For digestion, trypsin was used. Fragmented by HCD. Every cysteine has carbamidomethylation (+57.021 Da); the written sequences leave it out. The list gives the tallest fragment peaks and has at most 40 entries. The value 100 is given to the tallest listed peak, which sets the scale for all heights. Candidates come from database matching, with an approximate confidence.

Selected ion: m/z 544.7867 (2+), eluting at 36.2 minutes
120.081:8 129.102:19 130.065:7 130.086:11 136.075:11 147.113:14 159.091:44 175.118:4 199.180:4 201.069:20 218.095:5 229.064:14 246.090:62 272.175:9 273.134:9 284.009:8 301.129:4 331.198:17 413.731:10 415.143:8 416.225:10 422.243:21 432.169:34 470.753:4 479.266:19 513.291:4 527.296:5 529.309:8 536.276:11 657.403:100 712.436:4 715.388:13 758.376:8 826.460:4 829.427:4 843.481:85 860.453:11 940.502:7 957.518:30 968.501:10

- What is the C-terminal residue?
  Lysine, written K.

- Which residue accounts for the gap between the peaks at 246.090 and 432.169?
  Between the peaks lies a gap of 186.079, matching tryptophan (W), for which the residue mass is 186.079.

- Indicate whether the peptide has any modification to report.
  No modification to report.

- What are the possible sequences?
  MNWLGRPSK
Reliability: almost certain
Alternative assignments: none in contention

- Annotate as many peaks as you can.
  y_1-18 (129.102) | y_1-17 (130.086) | y_1 (147.113) | W immonium (159.091) | a_2 (218.095) | b_2-17 (229.064) | b_2 (246.090) | internal NW-28 (273.134) | internal NW (301.129) | y_3 (331.198) | y_7-17(2+) (413.731) | b_3-17 (415.143) | y_7(2+) (422.243) | b_3 (432.169) | y_8-17(2+) (470.753) | y_8(2+) (479.266) | internal WLGR (513.291) | y_5-17 (527.296) | precursor-17(2+) (536.276) | y_6 (657.403) | b_6 (758.376) | y_7-17 (826.460) | y_7 (843.481) | y_8-17 (940.502) | y_8 (957.518)

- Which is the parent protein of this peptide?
  Ras-related protein Rab-40A (RAB40A, Q8WXH6), residues 180 to 188.

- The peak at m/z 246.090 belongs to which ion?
  The peak at m/z 246.090 is the ion b_2, which here means the first 2 residues (MN), charge 1+.

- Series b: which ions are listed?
  b2, b3 and b6.